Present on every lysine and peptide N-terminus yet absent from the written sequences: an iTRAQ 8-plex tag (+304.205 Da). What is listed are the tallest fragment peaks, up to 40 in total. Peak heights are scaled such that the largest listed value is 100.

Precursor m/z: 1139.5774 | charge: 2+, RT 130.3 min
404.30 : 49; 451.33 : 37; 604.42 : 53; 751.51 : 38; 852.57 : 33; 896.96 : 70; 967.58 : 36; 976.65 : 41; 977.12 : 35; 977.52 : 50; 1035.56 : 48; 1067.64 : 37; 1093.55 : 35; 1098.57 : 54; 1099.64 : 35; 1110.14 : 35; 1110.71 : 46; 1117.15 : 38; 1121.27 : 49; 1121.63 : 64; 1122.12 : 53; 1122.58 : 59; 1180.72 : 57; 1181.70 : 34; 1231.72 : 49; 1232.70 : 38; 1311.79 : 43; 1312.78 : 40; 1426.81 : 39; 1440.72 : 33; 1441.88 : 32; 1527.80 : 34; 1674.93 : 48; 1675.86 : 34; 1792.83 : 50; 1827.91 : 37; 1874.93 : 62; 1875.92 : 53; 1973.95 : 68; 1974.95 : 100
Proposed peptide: VAEFTTNLMEEEEK [confident]
PTMs: only the fixed ones | Formula: C85[13C]14H160N22[15N]2O34S | Precursor error: -11.3 ppm | Bonds covered: 9 of 13 | Measured neutral mass: 2277.140 Da | Stretches of unproven order: A2-E3, T6-N7
Interpreted peaks: 1874.93 [y13+]; 1180.72 [b8+]; 1098.57 [y6+]; 604.42 [b3+]; 1875.92 [y13+ M+1]; 404.30 [b1+]; 1674.93 [y11+]; 1311.79 [b9+]; 1312.78 [b9+ M+1]; 1426.81 [y9+]; 751.51 [b4+]; 1827.91 [b13+]; 451.33 [y1+]; 1067.64 [b7+]; 967.58 [y5+]; 1099.64 [y6+ M+1]; 1675.86 [y11+ M+1]; 1181.70 [b8+ M+1]; 1527.80 [y10+]; 852.57 [b5+]; 1440.72 [b10+]; 1441.88 [b10+ M+1]

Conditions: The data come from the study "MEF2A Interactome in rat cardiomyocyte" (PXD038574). Organism of origin: Rattus norvegicus. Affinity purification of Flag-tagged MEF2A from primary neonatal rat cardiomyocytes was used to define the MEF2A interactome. Conditions of this sample: strain: Sprague Dawley; material: primary neonatal cardiomyocytes; treatment: anti-Flag immunoprecipitation; medium: DMEM/F12 with 10% fetal bovine serum; mixed conditions: 3 Flag-MEF2A transfected and 3 non-transfected control IPs. Peptides were produced with trypsin as the protease. Spectra were acquired by CID fragmentation; the instrument was Orbitrap Fusion. Low-resolution MS/MS; allow 0.5 m/z on fragment masses.